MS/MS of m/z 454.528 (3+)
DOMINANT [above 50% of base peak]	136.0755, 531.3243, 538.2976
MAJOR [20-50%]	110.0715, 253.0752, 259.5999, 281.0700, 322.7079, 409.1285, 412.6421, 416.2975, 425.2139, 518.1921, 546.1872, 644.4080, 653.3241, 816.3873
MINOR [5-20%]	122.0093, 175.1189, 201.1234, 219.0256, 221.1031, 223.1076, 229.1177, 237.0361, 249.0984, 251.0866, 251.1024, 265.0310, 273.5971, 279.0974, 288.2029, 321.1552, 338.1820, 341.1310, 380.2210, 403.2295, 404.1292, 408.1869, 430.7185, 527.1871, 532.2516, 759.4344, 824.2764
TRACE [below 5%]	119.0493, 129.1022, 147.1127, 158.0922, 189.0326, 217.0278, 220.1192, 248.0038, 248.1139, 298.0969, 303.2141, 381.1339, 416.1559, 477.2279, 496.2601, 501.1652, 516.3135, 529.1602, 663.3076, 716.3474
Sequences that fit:
- C[Carbamidomethyl]HQ[Ammonia-loss]HYDLSYR	fair
Precursor neutral mass: 1360.562 Da
Annotated peaks: y1 175.1189, y2 338.1820, y3 425.2139, y4 538.2976, y5 653.3241, y6 816.3873, y7++ 477.2279, b2 298.0969, b3 409.1285, b4 546.1872, b4++ 273.5971, b6 824.2764, b6++ 412.6421, y1-NH3 158.0922, y2-NH3 321.1552, y3-NH3 408.1869, b4-NH3 529.1602, b6-NH3++ 404.1292, a3 381.1339, a4 518.1921, int. LS 201.1234, int. HQ[Ammonia-loss]-CO 221.1031, int. SY-CO 223.1076, int. DL 229.1177, int. HQ[Ammonia-loss] 249.0984, int. SY 251.1024, int. YD 279.0974, int. HYD 416.1559, int. Q[Ammonia-loss]HYD 527.1871, imm(H) 110.0715, imm(Y) 136.0755

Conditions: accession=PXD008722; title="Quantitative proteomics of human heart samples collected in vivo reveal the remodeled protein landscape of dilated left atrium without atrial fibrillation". The material is from Homo sapiens. Conditions of this sample: material: right atrium biopsy; clinical group: mitral valve regurgitation; fraction: 7. Enzyme: trypsin. Fragmentation: HCD; instrument: Q Exactive.